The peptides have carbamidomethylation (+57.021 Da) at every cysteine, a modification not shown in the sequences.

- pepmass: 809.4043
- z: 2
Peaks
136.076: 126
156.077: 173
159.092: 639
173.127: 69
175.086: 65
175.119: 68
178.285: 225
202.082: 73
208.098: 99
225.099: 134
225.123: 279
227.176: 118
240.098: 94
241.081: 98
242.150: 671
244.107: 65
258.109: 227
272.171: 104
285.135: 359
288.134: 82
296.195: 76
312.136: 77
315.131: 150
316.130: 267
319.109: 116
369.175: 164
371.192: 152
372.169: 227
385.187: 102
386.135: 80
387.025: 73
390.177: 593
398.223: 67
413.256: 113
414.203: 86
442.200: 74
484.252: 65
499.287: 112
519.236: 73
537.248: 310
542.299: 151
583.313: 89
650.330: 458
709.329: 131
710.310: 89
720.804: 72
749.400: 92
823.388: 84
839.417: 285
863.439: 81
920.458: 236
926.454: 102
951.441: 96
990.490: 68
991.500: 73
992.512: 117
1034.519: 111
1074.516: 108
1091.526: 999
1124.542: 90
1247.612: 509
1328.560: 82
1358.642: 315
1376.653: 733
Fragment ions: 225.099 internal HS, 225.123 b2-NH3, 240.098 internal QE-H2O, 242.150 b2, 258.109 internal QE, 285.135 internal FH, 315.131 internal QEG, 371.192 b3, 372.169 y3-H2O, 390.177 y3, 519.236 y4-H2O, 537.248 y4, 650.330 y5, 749.400 y6, 863.439 y7, 920.458 y8, 951.441 b10-NH3, 1034.519 y9, 1074.516 y10-NH3, 1091.526 y10, 1247.612 y12, 1358.642 y13-H2O, 1376.653 y13
Leading candidate: IQEGVGNGNVLFHSF
Assignment confidence: confident, 99%
PTMs: none; Calculated monoisotopic mass: 1616.7947 Da; Error: -0.4 ppm; Bond coverage: 10 of 14; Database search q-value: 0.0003; Protein: Suppressor of SWI4 1 homolog (Ppan, Q91YU8); Location: 286-300; Species: Mus musculus; Measured neutral mass: 1616.794 Da; Termini: one end was not made by the enzyme; Order taken from the database: I1-Q2, G4-V5, H13-F15

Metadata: Taxon: Mus musculus. Conditions of this sample: strain: EGFP-SSC cell line; material: spermatogonial stem cell lysate; treatment: H3K9me2 peptide bait; time: 48 h differentiation co-culture; extract: biotin-streptavidin peptide pull-down, on-bead digest. Enzymatic digestion was performed using trypsin. Mass spectrometer used: Orbitrap Fusion Lumos. The peak lists were processed by MaxQuant, which moves fragments of known charge to their 1+ m/z.